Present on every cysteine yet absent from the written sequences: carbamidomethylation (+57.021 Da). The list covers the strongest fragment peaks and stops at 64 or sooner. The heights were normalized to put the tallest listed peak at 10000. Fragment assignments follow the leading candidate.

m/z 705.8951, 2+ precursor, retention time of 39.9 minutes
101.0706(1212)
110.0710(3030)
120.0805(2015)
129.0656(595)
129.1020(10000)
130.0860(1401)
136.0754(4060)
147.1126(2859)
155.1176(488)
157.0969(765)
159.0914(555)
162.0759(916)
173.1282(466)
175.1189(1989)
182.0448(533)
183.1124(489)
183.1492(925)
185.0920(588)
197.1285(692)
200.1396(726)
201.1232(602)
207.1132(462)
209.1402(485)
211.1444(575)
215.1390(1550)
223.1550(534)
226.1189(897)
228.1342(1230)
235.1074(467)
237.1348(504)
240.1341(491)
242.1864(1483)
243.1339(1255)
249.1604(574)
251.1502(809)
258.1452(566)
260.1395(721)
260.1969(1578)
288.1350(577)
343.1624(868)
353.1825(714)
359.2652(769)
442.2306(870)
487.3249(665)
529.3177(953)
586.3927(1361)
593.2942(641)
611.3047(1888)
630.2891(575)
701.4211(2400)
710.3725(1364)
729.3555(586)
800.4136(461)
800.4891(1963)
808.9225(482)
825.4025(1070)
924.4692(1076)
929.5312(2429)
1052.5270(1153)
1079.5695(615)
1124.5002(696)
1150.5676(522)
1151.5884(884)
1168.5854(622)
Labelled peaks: y1-H2O = 129.10, y1 = 147.11, y8 = 929.53, y6 = 701.42, y7 = 800.49, b5 = 611.30, y2 = 260.20, y2-H2O = 242.19, y1-NH3 = 130.09, b6 = 710.37, y5 = 586.39, immonium Q = 101.07, b9 = 1052.53, b8 = 924.47, b7 = 825.40, y9++ = 529.32, b10 = 1151.59, internal VDVQ = 442.23, internal DVQ = 343.16, y3 = 359.27, y4 = 487.32, b5-H2O = 593.29
Candidates, best first: {"(-18.01)-EELKEVDVQVLK": "70%"}
Neutral mass: 1409.776 Da

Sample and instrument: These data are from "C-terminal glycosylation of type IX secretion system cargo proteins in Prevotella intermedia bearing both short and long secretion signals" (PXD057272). Organism of origin: Prevotella intermedia ATCC 25611 = DSM 20706. Proteolysis: trypsin. The instrument used was Orbitrap Fusion Lumos.